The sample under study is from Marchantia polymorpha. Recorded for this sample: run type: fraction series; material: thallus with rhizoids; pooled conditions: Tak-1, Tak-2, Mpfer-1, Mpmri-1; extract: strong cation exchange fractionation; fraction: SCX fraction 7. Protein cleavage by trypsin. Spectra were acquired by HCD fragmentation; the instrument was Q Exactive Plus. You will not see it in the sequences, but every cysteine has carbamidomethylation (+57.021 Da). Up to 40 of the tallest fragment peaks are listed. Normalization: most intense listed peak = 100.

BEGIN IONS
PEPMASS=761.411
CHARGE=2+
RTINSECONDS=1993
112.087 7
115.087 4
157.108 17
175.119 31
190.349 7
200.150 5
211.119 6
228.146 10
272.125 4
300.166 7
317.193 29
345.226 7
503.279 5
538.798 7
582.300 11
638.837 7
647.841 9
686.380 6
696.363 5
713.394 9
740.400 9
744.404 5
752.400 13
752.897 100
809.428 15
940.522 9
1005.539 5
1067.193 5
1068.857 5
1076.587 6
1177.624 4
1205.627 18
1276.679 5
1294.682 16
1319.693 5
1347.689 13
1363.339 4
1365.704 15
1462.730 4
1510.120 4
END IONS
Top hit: RAPAGEVQPVAEAAR
Posterior probability: 0.99
Alternatives: none found
Modifications: none; Calculated monoisotopic mass: 1520.8059 Da; Backbone bonds with an ion: 9 of 14; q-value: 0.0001; Observed mass: 1520.807 Da; Residues whose order the peaks leave open: P3-E6, V7-Q8, P9-V10
Interpreted peaks: 112.087 (Imm-R-NH3), 157.108 (y1-H2O+), 175.119 (y1+), 200.150 (a2+), 211.119 (b2-NH3+), 228.146 (b2+), 272.125 (int AEA), 300.166 (y3-NH3+), 317.193 (y3+), 503.279 (b10++), 538.798 (b11++), 582.300 (b6+), 638.837 (b13++), 647.841 (y13++), 696.363 (y7-NH3+), 713.394 (y7+), 752.400 (precursor-H2O++), 752.897 (precursor-NH3++), 809.428 (b8+), 940.522 (y9+), 1005.539 (b10+), 1076.587 (b11+), 1205.627 (b12+), 1276.679 (b13+), 1294.682 (y13+), 1347.689 (b14+), 1365.704 (y14+)